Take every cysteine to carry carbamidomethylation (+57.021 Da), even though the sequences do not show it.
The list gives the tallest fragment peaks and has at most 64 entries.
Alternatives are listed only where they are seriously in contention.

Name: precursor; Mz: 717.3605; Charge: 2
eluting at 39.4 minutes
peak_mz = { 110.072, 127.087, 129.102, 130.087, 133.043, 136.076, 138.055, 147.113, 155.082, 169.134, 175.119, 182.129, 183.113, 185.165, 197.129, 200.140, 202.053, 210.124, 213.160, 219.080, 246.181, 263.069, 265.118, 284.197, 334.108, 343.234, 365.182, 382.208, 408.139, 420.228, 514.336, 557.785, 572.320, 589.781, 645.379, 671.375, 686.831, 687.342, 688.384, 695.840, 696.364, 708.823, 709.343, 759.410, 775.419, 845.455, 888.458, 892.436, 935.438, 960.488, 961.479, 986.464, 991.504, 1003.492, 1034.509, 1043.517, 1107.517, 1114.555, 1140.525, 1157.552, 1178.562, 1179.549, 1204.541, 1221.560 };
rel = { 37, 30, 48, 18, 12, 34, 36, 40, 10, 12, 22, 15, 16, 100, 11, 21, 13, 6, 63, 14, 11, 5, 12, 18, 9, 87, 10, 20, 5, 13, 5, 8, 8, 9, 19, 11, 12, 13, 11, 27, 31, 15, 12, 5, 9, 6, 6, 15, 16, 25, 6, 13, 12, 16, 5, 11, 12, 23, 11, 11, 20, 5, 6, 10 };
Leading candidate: VLAM[Oxidation]DENMK[Carbamyl]PVK (good)
Mass error: +0.7 ppm; Matched intensity: 40%; Source protein: NTR domain-containing protein (DPMN_172131, A0A9D4E2J1); Location: 151-162; Taxon: Dreissena polymorpha; Neutral mass: 1432.706 Da; Residues whose order the peaks leave open: V1-L2, E6-N7
Peak labels: a2 185.165, y3 343.234, b2 213.160, y1-H2O 129.102, y1 147.113, y5 645.379, b3 284.197, y1-NH3 130.087, y8 1003.492, y8-NH3 986.464, y2 246.181, y10 1221.560, int AM[Oxidation]D 334.108, y10-NH3 1204.541, y7 888.458, y4 514.336

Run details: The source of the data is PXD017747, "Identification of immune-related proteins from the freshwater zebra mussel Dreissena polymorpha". This sample is of Dreissena polymorpha origin. The digestion used trypsin. Instrument: Q Exactive HF.